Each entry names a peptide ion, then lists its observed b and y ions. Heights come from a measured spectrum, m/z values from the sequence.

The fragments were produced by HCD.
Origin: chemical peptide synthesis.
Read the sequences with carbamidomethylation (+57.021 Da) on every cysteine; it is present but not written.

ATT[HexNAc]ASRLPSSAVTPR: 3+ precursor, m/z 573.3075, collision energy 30
(173.092, 27) = b_2
(175.119, 6) = y_1
(272.172, 12) = y_2
(472.288, 20) = y_4
(585.833, 39) = y_11^2+
(621.352, 42) = y_12^2+
(623.817, 27) = b_11^2+
(630.357, 7) = y_6
(717.389, 10) = y_7
(773.415, 100) = y_13^2+
(814.442, 48) = y_8
(927.526, 12) = y_9

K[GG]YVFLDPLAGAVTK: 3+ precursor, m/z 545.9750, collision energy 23
(248.160, 2) = y_2
(378.734, 100) = y_8^2+
(383.218, 3) = b_5^2+
(406.208, 3) = b_2
(418.266, 1) = y_4
(436.248, 11) = y_9^2+
(440.732, 10) = b_6^2+
(475.287, 24) = y_5
(489.258, 27) = b_7^2+
(505.277, 8) = b_3
(545.800, 8) = b_8^2+
(546.325, 66) = y_6
(581.319, 4) = b_9^2+
(652.345, 21) = b_4
(659.409, 12) = y_7
(756.461, 34) = y_8
(765.429, 14) = b_5
(871.488, 6) = y_9
(880.456, 54) = b_6
(977.509, 5) = b_7

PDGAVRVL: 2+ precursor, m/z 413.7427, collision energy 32
(132.102, 2) = y_1
(213.087, 13) = b_2
(231.170, 1) = y_2
(270.108, 6) = b_3
(298.661, 4) = b_6^2+
(341.146, 2) = b_4
(387.271, 5) = y_3
(486.340, 11) = y_4
(557.377, 5) = y_5
(614.398, 88) = y_6
(729.425, 100) = y_7

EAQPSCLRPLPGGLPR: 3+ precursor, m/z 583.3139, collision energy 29
(201.087, 1) = b_2
(298.679, 5) = y_6^2+
(329.146, 3) = b_3
(481.798, 2) = y_9^2+
(499.299, 2) = y_5
(538.340, 3) = y_10^2+
(596.352, 8) = y_6
(618.356, 4) = y_11^2+
(661.872, 8) = y_12^2+
(710.398, 100) = y_13^2+
(774.427, 6) = y_14^2+
(806.488, 3) = y_8

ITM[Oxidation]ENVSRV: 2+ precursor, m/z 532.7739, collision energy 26
(215.139, 35) = b_2
(274.187, 7) = y_2
(361.219, 30) = y_3
(362.174, 5) = b_3
(425.708, 61) = y_7^2+
(460.288, 15) = y_4
(474.234, 19) = b_8^2+
(476.232, 100) = y_8^2+
(491.217, 7) = b_4
(574.331, 31) = y_5
(605.260, 3) = b_5
(703.373, 60) = y_6
(850.409, 80) = y_7
(951.456, 36) = y_8

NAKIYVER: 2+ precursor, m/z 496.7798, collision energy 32
(175.119, 15) = y_1
(186.087, 11) = b_2
(304.162, 3) = y_2
(314.182, 6) = b_3
(403.230, 10) = y_3
(404.240, 32) = y_6^2+
(427.266, 12) = b_4
(439.758, 13) = y_7^2+
(566.293, 82) = y_4
(590.330, 2) = b_5
(679.377, 100) = y_5
(807.472, 35) = y_6
(878.509, 3) = y_7

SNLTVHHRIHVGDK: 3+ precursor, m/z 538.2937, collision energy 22
(147.113, 13) = y_1
(202.082, 50) = b_2
(315.166, 16) = b_3
(319.161, 2) = y_3
(416.214, 5) = b_4
(418.230, 3) = y_4
(481.270, 16) = y_8^2+
(549.799, 25) = y_9^2+
(598.326, 3) = b_10^2+
(599.334, 31) = y_10^2+
(647.860, 2) = b_11^2+
(649.857, 100) = y_11^2+
(652.341, 7) = b_6
(676.371, 3) = b_12^2+
(706.399, 98) = y_12^2+
(733.884, 34) = b_13^2+
(763.421, 5) = y_13^2+
(789.400, 2) = b_7

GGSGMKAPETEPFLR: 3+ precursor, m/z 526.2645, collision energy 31
(115.050, 2) = b_2
(175.119, 10) = y_1
(266.666, 20) = y_4^2+
(288.203, 4) = y_2
(295.142, 2) = b_7^2+
(343.668, 5) = b_8^2+
(435.271, 7) = y_3
(458.713, 2) = b_10^2+
(494.759, 34) = y_8^2+
(518.239, 25) = b_6
(530.277, 3) = y_9^2+
(532.324, 100) = y_4
(589.276, 79) = b_7
(661.367, 18) = y_5
(686.329, 3) = b_8
(762.414, 38) = y_6
(815.372, 20) = b_9
(891.457, 14) = y_7
(916.419, 7) = b_10
(988.510, 12) = y_8
(1045.462, 2) = b_11

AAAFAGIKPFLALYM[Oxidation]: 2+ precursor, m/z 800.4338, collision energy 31
(143.081, 6) = b_2
(166.053, 72) = y_1
(214.119, 16) = b_3
(329.117, 100) = y_2
(361.187, 10) = b_4
(432.224, 6) = b_5
(442.201, 11) = y_3
(489.246, 12) = b_6
(513.238, 3) = y_4
(544.319, 5) = b_11^2+
(579.837, 5) = b_12^2+
(602.330, 14) = b_7
(730.425, 3) = b_8
(870.443, 5) = y_7
(974.546, 3) = b_10
(998.538, 6) = y_8
(1087.630, 7) = b_11
(1111.622, 2) = y_9
(1158.667, 25) = b_12
(1168.643, 8) = y_10
(1239.681, 5) = y_11
(1271.751, 23) = b_13
(1386.749, 1) = y_12
(1434.814, 4) = b_14

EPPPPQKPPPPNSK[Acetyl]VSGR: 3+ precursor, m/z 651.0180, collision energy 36
(175.119, 2) = y_1
(227.103, 11) = b_2
(319.172, 7) = y_3
(324.155, 2) = b_3
(418.241, 9) = y_4
(443.741, 5) = y_8^2+
(492.267, 26) = y_9^2+
(540.793, 16) = y_10^2+
(588.346, 6) = y_5
(589.320, 47) = y_11^2+
(653.367, 6) = y_12^2+
(675.378, 13) = y_6
(765.923, 17) = y_14^2+
(789.421, 13) = y_7
(814.449, 50) = y_15^2+
(862.976, 22) = y_16^2+
(886.474, 58) = y_8
(983.527, 35) = y_9
(1080.580, 30) = y_10
(1177.632, 100) = y_11
(1305.727, 5) = y_12
(1530.839, 5) = y_14

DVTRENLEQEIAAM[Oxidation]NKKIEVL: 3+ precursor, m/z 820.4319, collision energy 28
(132.102, 20) = y_1
(215.103, 10) = b_2
(231.170, 30) = y_2
(358.172, 7) = b_6^2+
(360.213, 5) = y_3
(414.714, 5) = b_7^2+
(472.251, 8) = b_4
(479.235, 26) = b_8^2+
(495.786, 4) = y_8^2+
(531.305, 12) = y_9^2+
(543.265, 40) = b_9^2+
(566.823, 17) = y_10^2+
(601.392, 8) = y_5
(607.786, 100) = b_10^2+
(623.365, 9) = y_11^2+
(664.328, 22) = b_11^2+
(699.847, 21) = b_12^2+
(715.337, 22) = b_6
(729.487, 7) = y_6
(735.365, 9) = b_13^2+
(816.437, 5) = y_14^2+
(828.421, 49) = b_7
(843.530, 11) = y_7
(957.464, 66) = b_8
(990.565, 12) = y_8
(993.999, 28) = b_17^2+
(994.522, 28) = y_17^2+
(1050.541, 30) = b_18^2+
(1061.602, 16) = y_9
(1085.522, 24) = b_9
(1115.063, 25) = b_19^2+
(1132.639, 23) = y_10
(1214.565, 74) = b_10
(1245.724, 6) = y_11
(1327.649, 12) = b_11

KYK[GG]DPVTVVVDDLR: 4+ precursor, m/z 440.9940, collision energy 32
(175.119, 22) = y_1
(288.203, 100) = y_2
(309.166, 3) = y_5^2+
(373.695, 8) = b_5^2+
(403.230, 24) = y_3
(423.229, 9) = b_6^2+
(458.759, 4) = y_8^2+
(473.753, 20) = b_7^2+
(518.257, 73) = y_4
(523.287, 12) = b_8^2+
(534.303, 2) = b_3
(617.325, 64) = y_5
(649.330, 18) = b_4
(716.394, 28) = y_6
(746.383, 8) = b_5
(845.452, 11) = b_6
(946.499, 16) = b_7
(1045.568, 12) = b_8